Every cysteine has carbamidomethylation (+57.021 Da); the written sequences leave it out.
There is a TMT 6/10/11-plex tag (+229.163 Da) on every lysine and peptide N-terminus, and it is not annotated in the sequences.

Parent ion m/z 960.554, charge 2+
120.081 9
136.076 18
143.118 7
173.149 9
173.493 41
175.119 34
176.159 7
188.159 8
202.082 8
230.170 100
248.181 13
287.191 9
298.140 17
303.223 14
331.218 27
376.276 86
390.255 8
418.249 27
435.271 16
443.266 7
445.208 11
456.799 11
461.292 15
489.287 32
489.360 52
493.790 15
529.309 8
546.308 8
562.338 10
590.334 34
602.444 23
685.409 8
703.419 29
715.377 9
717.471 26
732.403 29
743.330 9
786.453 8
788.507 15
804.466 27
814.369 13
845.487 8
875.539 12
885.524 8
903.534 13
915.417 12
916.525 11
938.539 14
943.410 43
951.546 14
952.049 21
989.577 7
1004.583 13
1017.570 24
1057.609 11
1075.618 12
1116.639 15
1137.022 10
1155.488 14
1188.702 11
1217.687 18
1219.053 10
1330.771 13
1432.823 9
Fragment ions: {"120.08": "Imm-F", "175.12": "y1", "230.17": "tag ion", "298.14": "int. PAE", "303.22": "a1", "331.22": "b1", "390.26": "a2", "418.25": "b2", "435.27": "y3", "445.21": "int. PAEF", "461.29": "a3", "489.29": "b3", "546.31": "y4-H2O", "562.34": "a4", "590.33": "b4", "685.41": "b5-H2O", "703.42": "b5", "715.38": "y6-NH3", "732.40": "y6", "786.45": "b6-H2O", "804.47": "b6", "845.49": "y7", "875.54": "a7", "885.52": "b7-H2O", "903.53": "b7", "916.53": "y8", "951.55": "precursor-H2O(2+)", "952.05": "precursor-NH3(2+)", "1004.58": "b8", "1017.57": "y9", "1057.61": "b9-H2O", "1075.62": "b9", "1116.64": "y10", "1188.70": "b10", "1217.69": "y11", "1330.77": "y12"}
Candidate peptides: {"TSATLTVTALPAEFIR": "very high, 99%"}
Modified residues: only the fixed ones | Calculated mass: 1919.0931 Da | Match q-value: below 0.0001 | Measured neutral mass: 1919.093 Da

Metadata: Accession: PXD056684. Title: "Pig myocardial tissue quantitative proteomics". Source organism: Sus scrofa domesticus. Sample details: strain: Large White; material: myocardial tissue. Proteins were cut into peptides with trypsin. Instrument = Orbitrap Fusion; fragmentation = HCD.